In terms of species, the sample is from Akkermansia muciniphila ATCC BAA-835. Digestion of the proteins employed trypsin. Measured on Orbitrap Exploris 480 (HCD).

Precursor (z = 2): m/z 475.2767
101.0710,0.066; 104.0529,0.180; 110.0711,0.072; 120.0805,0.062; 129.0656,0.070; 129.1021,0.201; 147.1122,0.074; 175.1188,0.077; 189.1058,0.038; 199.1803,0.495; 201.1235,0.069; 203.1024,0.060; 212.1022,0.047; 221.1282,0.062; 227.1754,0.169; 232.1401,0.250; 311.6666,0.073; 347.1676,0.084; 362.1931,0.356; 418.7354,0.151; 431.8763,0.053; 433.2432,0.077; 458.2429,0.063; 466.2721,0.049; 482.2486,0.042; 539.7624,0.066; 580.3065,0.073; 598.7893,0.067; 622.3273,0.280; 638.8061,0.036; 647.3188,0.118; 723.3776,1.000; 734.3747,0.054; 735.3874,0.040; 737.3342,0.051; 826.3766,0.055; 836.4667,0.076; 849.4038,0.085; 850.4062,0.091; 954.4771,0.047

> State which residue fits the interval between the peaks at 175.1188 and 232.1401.
Between the peaks lies a gap of 57.0213, matching glycine (G), for which the residue mass is 57.0215.

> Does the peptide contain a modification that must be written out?
No, none.

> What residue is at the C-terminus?
It is arginine (R).

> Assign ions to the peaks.
723.3776 -> y6, 199.1803 -> a2, 362.1931 -> y6²⁺, 622.3273 -> y5, 232.1401 -> y2, 227.1754 -> b2, 418.7354 -> y7²⁺, 347.1676 -> y3, 175.1188 -> y1, 836.4667 -> y7, 311.6666 -> y5²⁺, 120.0805 -> Imm-F, 466.2721 -> precursor-H2O²⁺

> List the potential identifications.
LITFKDGR, confident

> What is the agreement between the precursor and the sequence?
Compared with the calculated m/z (475.2769), the error amounts to -0.4 ppm.